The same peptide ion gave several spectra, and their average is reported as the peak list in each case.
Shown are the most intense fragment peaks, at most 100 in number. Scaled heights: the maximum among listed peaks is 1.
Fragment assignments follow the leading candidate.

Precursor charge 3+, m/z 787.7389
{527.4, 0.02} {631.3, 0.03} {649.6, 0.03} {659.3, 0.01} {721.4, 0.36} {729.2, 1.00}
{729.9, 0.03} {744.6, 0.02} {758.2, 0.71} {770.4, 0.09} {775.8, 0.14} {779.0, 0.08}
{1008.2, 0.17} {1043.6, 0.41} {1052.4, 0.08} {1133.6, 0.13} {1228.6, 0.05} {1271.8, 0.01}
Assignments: 1228.6 [y13], 631.3 [b3 +(itraq8)-NLV], 1133.6 [b7], 1008.2 [b16^2], 1043.6 [b17^2 +A]
Best hit: (itraq8)-NLVC(cam)TLQPANEEQAAAAVSA (tentative)

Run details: The sample is from Arabidopsis thaliana. Which fragmentation method? CID. The fragment scans are low resolution (about ±0.5 m/z).